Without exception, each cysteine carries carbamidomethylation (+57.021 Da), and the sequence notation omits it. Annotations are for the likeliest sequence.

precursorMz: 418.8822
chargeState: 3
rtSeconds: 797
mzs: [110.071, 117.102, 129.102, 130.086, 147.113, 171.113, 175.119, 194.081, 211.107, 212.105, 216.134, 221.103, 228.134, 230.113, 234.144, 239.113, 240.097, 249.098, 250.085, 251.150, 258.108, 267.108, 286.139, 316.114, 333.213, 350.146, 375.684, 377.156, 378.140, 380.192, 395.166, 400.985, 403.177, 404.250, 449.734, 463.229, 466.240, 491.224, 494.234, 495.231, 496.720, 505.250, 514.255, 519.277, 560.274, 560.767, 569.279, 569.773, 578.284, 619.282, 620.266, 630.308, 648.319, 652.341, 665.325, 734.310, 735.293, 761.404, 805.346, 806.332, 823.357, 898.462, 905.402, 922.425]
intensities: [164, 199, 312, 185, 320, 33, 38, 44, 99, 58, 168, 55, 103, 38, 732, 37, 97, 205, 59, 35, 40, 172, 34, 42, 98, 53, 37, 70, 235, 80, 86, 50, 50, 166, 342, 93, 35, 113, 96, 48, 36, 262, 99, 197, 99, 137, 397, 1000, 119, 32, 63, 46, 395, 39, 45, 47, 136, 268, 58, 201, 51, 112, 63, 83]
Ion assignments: [(147.113, "y1 +K"), (234.144, "y2 +S"), (333.213, "y3 +V"), (404.250, "y4 +A"), (519.277, "y5 +D"), (648.319, "y6 +E"), (761.404, "y7 +I"), (898.462, "y8 +H"), (449.734, "y8^2"), (514.255, "y9^2 +E"), (578.284, "y10^2 +Q"), (228.134, "b2 +VQ"), (494.234, "b4 +EH"), (922.425, "b8"), (129.102, "y1-H2O"), (130.086, "y1-NH3"), (216.134, "y2-H2O"), (630.308, "y6-H2O"), (505.250, "y9-H2O^2"), (569.279, "y10-H2O^2"), (569.773, "y10-NH3^2"), (211.107, "b2-NH3"), (905.402, "b8-NH3"), (466.240, "a4"), (171.113, "int AV"), (230.113, "int QE-CO"), (239.113, "int EH-CO"), (240.097, "int QE-H2O"), (249.098, "int EH-H2O"), (251.150, "int HI"), (258.108, "int QE"), (267.108, "int EH"), (286.139, "int DAV"), (316.114, "int EDA"), (377.156, "int QEH-H2O"), (380.192, "int EHI"), (395.166, "int QEH"), (110.071, "imm(H)")]
Sequence: VQEHIEDAVSK
Chance of being right: 0.99
Modifications: none
Theoretical neutral mass: 1253.6252 Da
Precursor error: -0.3 ppm
Bonds covered: 10 of 10
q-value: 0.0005

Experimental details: The sample: material: biological traces on historical clothing; extract: SDS-PAGE single band, trypsin digest. Proteolysis: trypsin. The mass spectrometer was Orbitrap Astral.